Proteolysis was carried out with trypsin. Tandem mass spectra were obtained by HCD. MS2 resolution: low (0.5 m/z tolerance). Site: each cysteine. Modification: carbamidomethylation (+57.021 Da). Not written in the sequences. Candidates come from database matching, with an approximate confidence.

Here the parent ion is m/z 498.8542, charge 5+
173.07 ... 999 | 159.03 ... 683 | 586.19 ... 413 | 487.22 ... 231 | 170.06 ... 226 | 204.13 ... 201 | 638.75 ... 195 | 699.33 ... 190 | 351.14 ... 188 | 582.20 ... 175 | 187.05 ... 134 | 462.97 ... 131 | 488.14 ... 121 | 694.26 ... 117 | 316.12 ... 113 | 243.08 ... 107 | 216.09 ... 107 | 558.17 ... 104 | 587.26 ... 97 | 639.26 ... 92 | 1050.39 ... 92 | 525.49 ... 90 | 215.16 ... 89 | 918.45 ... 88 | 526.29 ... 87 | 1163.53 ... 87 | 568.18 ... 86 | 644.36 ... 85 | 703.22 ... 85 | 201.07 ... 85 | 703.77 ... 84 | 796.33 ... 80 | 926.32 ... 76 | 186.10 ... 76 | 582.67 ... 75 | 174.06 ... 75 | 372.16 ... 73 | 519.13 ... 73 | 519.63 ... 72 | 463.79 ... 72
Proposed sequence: TVGGKEDVIWELLN(-nh3)HAQEHFGK (prob. 25%); alternatively TVGGKEDVIWELLNHAQ(-nh3)EHFGK (prob. 15%); alternatively something unlisted (prob. 60%)
The peaks do not settle the modification site.
Neutral mass: 2489.235 Da
Fragment ions, assuming the first: 159.03 -> immonium W; 173.07 -> a2; 186.10 -> y2-H2O; 187.05 -> y2-NH3; 201.07 -> b2; 204.13 -> y2; 351.14 -> y3; 582.20 -> y10++; 638.75 -> y11++; 694.26 -> y12-H2O++; 703.22 -> y12++; 796.33 -> y13++; 1050.39 -> y9; 1163.53 -> y10